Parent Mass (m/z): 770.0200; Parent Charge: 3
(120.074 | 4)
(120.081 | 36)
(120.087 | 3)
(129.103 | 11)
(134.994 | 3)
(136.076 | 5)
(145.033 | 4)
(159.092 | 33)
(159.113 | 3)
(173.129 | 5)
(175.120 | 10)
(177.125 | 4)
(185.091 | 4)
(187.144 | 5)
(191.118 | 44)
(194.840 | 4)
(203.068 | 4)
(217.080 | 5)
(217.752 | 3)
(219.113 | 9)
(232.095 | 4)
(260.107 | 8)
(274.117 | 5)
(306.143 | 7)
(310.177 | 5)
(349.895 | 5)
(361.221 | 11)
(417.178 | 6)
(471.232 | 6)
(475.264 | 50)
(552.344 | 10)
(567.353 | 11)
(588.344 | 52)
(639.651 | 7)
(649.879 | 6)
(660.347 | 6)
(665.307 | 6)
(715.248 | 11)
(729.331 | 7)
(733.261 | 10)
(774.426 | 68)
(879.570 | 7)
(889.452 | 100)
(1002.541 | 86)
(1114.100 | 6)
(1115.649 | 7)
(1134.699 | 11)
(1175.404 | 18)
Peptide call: GGDSSDDVSNGDSIIDWLNSVR
Estimated confidence: 0.90
Alternative assignments: nothing close
Precursor error: +5.7 ppm
Backbone bonds with an ion: 8 of 21
Measured neutral mass: 2307.038 Da
Stretches of unproven order: G1-V8, S9-I14, S20-V21
Fragment matches:
- y1 +R, 175.120
- y3 +SV, 361.221
- y4 +N, 475.264
- y5 +L, 588.344
- y6 +W, 774.426
- y7 +D, 889.452
- y8 +I, 1002.541
- b8, 733.261
- b8-H2O, 715.248
- b13-H2O, 1175.404
- int(DS), 203.068
- imm. W, 159.092

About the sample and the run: The material is from Homo sapiens. Protease for the digest: trypsin. Which fragmentation method? HCD.